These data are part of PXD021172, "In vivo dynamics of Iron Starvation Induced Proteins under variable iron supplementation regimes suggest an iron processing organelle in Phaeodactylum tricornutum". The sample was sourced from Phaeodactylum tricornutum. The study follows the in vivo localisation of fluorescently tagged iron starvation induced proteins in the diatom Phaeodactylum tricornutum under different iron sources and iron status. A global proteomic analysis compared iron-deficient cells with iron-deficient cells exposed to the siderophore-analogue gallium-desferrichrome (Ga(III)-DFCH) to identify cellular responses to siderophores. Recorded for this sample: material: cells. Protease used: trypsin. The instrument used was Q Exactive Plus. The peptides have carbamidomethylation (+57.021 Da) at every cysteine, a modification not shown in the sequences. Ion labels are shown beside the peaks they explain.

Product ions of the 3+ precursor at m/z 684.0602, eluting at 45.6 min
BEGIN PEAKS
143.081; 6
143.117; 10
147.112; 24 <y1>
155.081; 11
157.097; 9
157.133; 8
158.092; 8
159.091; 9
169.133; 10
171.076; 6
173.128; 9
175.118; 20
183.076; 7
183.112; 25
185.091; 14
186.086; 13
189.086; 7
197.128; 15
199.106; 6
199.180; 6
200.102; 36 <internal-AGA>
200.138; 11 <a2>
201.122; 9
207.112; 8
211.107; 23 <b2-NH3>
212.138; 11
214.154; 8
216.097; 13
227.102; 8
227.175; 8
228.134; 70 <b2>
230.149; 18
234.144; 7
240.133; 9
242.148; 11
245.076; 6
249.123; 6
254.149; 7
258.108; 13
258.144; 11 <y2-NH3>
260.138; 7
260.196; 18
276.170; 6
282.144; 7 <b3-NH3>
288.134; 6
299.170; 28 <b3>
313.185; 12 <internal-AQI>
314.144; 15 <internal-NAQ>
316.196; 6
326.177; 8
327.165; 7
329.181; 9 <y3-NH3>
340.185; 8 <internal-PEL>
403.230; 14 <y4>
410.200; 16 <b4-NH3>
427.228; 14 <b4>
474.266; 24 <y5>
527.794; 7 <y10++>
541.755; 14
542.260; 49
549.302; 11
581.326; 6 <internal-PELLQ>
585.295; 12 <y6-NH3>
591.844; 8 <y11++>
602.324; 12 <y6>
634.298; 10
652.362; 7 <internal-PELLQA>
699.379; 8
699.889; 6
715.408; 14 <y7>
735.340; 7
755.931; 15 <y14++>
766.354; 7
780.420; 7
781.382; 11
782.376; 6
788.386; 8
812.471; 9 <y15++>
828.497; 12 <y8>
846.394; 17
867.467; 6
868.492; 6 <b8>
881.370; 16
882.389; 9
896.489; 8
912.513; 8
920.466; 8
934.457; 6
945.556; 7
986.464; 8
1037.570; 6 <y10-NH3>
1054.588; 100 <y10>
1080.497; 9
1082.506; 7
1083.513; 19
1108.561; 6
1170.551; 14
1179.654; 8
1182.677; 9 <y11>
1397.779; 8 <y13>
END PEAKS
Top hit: LNAQILNTKPELLQAGAQK
Reliability: 0.99
Modified residues: none | Chemical formula: C90H156N26O28 | Share of listed intensity explained: 44% | Backbone bonds with an ion: 13 of 18 | From protein: SEC63 domain-containing protein (PTTT1_LOCUS16388, A0A8J9TJ48) | Position in protein: 255-273 | Species: Phaeodactylum tricornutum | Neutral mass: 2049.159 Da | Residues whose order the peaks leave open: L1-N2, N7-T8, P10-E11, G16-Q18